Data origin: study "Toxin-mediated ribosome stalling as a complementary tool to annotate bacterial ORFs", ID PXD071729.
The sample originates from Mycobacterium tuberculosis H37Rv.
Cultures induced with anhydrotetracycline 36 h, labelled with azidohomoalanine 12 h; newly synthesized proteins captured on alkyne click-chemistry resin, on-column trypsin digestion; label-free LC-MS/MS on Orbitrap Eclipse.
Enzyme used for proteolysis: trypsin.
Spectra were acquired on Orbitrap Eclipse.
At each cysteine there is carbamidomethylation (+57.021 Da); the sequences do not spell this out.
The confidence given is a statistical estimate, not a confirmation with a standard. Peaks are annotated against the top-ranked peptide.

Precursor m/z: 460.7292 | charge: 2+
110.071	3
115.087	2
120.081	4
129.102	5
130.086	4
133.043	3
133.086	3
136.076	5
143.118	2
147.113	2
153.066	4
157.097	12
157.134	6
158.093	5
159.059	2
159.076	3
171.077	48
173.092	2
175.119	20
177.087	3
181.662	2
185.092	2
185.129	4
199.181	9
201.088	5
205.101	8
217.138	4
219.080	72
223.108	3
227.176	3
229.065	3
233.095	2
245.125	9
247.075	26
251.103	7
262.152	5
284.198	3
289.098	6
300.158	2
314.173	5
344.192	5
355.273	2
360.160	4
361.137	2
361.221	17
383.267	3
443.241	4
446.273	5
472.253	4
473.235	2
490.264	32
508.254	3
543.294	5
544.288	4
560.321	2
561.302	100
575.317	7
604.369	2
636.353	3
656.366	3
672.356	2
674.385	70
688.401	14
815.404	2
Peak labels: y1 = 175.119 | y2 = 262.152 | y3 = 361.221 | y4 = 490.264 | y5 = 561.302 | y6 = 674.385 | b2 = 247.075 | b3 = 360.160 | y1-NH3 = 158.093 | y2-NH3 = 245.125 | y3-NH3 = 344.192 | y4-H2O = 472.253 | y4-NH3 = 473.235 | y5-H2O = 543.294 | b2-H2O = 229.065 | a2 = 219.080 | int. LA-CO = 157.134 | int. AE-CO = 173.092 | int. LA = 185.129 | int. AE = 201.088 | int. AEV = 300.158 | int. LAE = 314.173
Potential peptides: {"DMLAEVSR": "confident, 99%"}
PTMs: none
Mass error: +0.6 ppm
Explained intensity: 65%
Backbone bonds with an ion: 6 of 7
From protein: Broad-specificity linear acyl-CoA dehydrogenase FadE5 (fadE5, O53666)
Taxon: Mycobacterium tuberculosis
Precursor neutral mass: 919.444 Da